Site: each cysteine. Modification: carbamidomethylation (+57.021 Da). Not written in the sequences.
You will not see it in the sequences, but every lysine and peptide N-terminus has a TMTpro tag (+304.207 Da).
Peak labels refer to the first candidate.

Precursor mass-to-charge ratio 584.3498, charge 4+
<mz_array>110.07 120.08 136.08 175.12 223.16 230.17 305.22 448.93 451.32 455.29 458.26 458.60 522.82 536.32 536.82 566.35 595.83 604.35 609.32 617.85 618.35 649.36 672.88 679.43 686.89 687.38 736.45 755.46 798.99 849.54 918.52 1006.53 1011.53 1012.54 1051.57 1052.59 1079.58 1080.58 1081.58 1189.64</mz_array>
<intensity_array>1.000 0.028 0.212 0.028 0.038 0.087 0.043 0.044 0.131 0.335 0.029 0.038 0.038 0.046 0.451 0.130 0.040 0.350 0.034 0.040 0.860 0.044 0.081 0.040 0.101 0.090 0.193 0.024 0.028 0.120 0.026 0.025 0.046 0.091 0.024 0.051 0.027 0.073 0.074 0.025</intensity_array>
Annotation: y1 (451.32), y2 (566.35), y3 (679.43), y4 (736.45), y5 (849.54), b3^2+ (455.29), b4^2+ (536.82), b5^2+ (618.35), b6^2+ (686.89), b6^3+ (458.26), imm. H (110.07), imm. Y (136.08), whole tag (305.22), b6^3+ 13C (458.60)
Leading candidate: GKDYYHILGIDK, 99%
Modified residues: only the fixed ones
Chemical formula: C90[13C]21H175N19[15N]6O28
Calculated monoisotopic mass: 2333.3565 Da
Share of listed intensity explained: 71%
Cleavages seen: 9 of 11
From protein: DnaJ homolog subfamily B member 4 (Dnajb4, Q9D832)
Taxon: Mus musculus
Precursor neutral mass: 2333.370 Da

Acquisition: The sample was taken from Mus musculus. Conditions of this sample: material: medial prefrontal cortex. The digestion used trypsin. Spectra from Orbitrap Fusion Lumos.